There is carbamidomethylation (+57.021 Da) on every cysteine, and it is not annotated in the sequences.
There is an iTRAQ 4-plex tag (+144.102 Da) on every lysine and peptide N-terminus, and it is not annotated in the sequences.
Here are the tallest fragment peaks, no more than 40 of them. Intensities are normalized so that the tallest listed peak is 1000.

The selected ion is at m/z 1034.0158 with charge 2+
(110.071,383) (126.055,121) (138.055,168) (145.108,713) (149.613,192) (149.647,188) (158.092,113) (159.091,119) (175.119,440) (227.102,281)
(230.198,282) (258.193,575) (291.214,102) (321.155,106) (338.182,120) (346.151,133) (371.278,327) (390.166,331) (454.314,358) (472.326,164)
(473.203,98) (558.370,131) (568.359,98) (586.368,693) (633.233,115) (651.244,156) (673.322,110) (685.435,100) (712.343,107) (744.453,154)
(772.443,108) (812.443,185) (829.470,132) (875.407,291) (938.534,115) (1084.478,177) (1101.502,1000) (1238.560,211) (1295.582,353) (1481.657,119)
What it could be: {"ILTNWGHPEYTCIYR": 0.99}
Mods: only the fixed ones | Mass error: +0.2 ppm | Neutral mass: 2066.017 Da | Stretches of unproven order: P8-E9, T11-I13
Peaks accounted for: y1 175.119, y2 338.182, y5 712.343, y6 875.407, y8 1101.502, y9 1238.560, y10 1295.582, y11 1481.657, b1 258.193, b2 371.278, b3 472.326, b4 586.368, b5 772.443, b6 829.470, y1-NH3 158.092, y2-NH3 321.155, y8-NH3 1084.478, b3-H2O 454.314, b4-H2O 568.359, b6-NH3 812.443, a1 230.198, a4 558.370, a5 744.453, internal PE 227.102, internal PEY 390.166, internal PEYTC 651.244, Imm-H 110.071, Imm-W 159.091, cleaved tag 145.108

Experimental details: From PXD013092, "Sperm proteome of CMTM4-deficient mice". The sample comes from Mus musculus. Conditions of this sample: material: sperm; itraq mix: Cmtm4 knockout and wild type. Digestion was done with trypsin. Tandem mass spectra were obtained on Q Exactive.